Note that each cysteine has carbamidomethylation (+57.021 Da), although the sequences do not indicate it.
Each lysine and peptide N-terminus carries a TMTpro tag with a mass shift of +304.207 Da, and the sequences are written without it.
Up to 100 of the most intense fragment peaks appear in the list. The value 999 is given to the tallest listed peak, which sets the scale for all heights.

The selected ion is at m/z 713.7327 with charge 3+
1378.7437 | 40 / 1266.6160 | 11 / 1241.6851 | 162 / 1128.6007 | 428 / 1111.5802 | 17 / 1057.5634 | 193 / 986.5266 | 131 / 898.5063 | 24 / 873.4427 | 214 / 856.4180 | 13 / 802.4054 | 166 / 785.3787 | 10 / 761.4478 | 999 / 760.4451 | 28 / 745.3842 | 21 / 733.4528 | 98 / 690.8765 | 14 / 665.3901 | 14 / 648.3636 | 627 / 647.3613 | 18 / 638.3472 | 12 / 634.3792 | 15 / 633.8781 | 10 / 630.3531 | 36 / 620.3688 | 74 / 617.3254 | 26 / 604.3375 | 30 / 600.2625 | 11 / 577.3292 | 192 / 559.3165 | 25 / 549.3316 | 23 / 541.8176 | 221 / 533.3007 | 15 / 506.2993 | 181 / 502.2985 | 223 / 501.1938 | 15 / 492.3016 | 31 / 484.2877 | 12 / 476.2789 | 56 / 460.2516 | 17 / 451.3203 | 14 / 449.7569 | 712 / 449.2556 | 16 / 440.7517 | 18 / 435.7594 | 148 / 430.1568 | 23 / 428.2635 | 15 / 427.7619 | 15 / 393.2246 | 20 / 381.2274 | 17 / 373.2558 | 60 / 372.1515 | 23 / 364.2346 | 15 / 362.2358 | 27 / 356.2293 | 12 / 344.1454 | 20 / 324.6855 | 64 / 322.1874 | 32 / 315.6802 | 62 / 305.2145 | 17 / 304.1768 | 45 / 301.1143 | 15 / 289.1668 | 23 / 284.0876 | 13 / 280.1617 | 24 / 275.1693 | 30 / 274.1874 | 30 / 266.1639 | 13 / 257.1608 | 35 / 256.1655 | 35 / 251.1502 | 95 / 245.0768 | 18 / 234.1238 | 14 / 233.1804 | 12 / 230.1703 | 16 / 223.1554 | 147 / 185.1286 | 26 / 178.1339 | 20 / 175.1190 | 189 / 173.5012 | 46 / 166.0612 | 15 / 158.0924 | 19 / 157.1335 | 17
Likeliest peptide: GNTALHIAALAGQDEVVR
How sure: firm, 99%
Modified residues: only the fixed ones
Molecular formula: C86[13C]7H156N26[15N]2O29
Monoisotopic mass: 2138.1769 Da
Matched intensity: 88%
Backbone bonds with an ion: 17 of 17
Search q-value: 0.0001
Source protein: Ankyrin 1 (Ank1, A0A8I5ZJ94)
Position in protein: 111-128
Observed mass: 2138.176 Da
Order not shown by the fragments: none
Peak labels: y1 175.1190; y2 274.1874; y3 373.2558; y4 502.2985; y5 617.3254; y6 745.3842; y7 802.4054; y8 873.4427; y9 986.5266; y10 1057.5634; y11 1128.6007; y12 1241.6851; y13 1378.7437; b1 362.2358; b2 476.2789; b3 577.3292; b4 648.3636; b5 761.4478; b6 898.5063; b6^2 449.7569; b7^2 506.2993; b8^2 541.8176; b10^2 633.8781; y1-NH3 158.0924; y2-NH3 257.1608; y3-NH3 356.2293; y4-H2O 484.2877; y7-NH3 785.3787; y8-NH3 856.4180; y11-NH3 1111.5802; b3-H2O 559.3165; b4-H2O 630.3531; b6-H2O^2 440.7517; b8-NH3^2 533.3007; a3 549.3316; a4 620.3688; a5 733.4528; internal-AL-CO 157.1335; internal-AL 185.1286; internal-LH-CO 223.1554; internal-DE 245.0768; internal-LH 251.1502; internal-IAA 256.1655; internal-GQD 301.1143; internal-ALH 322.1874; internal-DEV 344.1454; internal-LHI 364.2346; internal-AGQD 372.1515; internal-HIAA 393.2246; internal-GQDE 430.1568; intact tag 305.2145; b10^2 isotope 634.3792

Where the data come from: The sample originates from Rattus norvegicus. The sample: material: whole brain. Enzyme: trypsin. Fragment spectra were generated by HCD and measured on Orbitrap Fusion.